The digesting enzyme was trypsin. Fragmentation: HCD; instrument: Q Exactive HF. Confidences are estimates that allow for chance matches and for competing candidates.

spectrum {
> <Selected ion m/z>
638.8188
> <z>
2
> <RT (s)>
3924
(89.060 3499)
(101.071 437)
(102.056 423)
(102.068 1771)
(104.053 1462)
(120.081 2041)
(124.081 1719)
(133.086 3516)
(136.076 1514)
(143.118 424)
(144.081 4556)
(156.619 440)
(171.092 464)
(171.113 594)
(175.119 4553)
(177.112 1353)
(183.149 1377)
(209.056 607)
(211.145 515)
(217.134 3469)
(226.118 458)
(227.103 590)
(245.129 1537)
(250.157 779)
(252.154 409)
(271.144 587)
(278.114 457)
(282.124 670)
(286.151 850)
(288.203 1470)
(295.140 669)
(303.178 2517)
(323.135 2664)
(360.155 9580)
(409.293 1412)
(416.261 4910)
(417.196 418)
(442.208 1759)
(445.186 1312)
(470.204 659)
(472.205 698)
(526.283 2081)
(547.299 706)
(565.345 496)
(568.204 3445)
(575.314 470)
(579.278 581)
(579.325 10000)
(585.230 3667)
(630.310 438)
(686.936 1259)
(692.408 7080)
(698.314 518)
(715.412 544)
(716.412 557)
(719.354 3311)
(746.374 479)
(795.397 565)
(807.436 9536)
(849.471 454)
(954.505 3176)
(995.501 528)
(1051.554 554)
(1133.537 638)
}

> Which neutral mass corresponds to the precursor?
1275.623 Da = 2 × (m/z − 1.00728).

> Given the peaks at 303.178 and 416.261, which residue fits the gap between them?
The interval measures 113.083 and matches leucine or isoleucine (L/I), residue mass 113.084.

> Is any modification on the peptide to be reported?
Yes, this peptide has cyclisation to pyroglutamate on the N-terminus.

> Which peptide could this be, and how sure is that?
#1 [Gln->pyro-Glu]-QNPFDLYLQR [almost certain]

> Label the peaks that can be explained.
101.071: imm(Q), 120.081: imm(F), 136.076: imm(Y), 175.119: y1+, 209.056: b2-NH3+, 217.134: int(PF-CO), 245.129: int(PF), 286.151: y2-NH3+, 295.140: a3+, 303.178: y2+, 323.135: b3+, 360.155: int(PFD), 416.261: y3+, 442.208: a4+, 470.204: b4+, 526.283: y8++, 568.204: b5-NH3+, 579.325: y4+, 585.230: b5+, 630.310: precursor-NH3++, 692.408: y5+, 698.314: b6+, 807.436: y6+, 954.505: y7+, 1051.554: y8+

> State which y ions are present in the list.
y1, y2, y3, y4, y5, y6, y7 and y8.

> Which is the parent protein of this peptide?
Slr0243 protein (slr0243, P72698), residues 129 to 138.

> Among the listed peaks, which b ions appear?
b3, b4, b5 and b6.